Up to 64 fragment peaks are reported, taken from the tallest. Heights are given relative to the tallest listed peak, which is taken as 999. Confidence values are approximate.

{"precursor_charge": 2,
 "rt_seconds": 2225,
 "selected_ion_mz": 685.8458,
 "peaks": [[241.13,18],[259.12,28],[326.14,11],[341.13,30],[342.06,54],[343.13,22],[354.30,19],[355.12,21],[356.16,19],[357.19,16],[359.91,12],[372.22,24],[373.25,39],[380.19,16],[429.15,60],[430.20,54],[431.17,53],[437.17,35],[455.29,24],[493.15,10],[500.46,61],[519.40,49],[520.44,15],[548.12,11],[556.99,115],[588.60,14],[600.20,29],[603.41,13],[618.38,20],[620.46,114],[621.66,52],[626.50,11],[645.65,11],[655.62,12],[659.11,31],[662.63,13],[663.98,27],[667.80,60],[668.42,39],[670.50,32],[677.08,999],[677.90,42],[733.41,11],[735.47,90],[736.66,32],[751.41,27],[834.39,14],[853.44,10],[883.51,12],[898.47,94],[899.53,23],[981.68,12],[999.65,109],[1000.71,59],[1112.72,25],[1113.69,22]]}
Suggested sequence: EEITYDTPFKK, 99%
PTMs: none
Elemental formula: C63H95N13O21
Calculated mass: 1369.6765 Da
Precursor mass error: +0.4 ppm
Backbone bonds with an ion: 6 of 10
Neutral mass: 1369.677 Da
Residues whose order the peaks leave open: P8-K11
Peak labels:
519.40	y4
620.46	y5 +T
735.47	y6 +D
898.47	y7 +Y
999.65	y8 +T
500.46	y8^2+
1112.72	y9 +I
556.99	y9^2+
259.12	b2 +EE
372.22	b3 +I
751.41	b6 +TYD
455.29	b4-H2O
677.08	parent-H2O^2+
520.44	y4 M+1
736.66	y6 M+1
899.53	y7 M+1
1000.71	y8 M+1

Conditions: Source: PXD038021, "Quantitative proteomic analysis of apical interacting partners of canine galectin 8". Taxonomy: Canis lupus familiaris. Sample conditions: treatment: GST-galectin 8 pull-down; extract: apical biotinylation and two-step affinity purification. Enzymatic digestion was performed using trypsin. Fragment spectra were generated by CID and measured on LTQ Orbitrap Elite. MS2 resolution: low (0.5 m/z tolerance).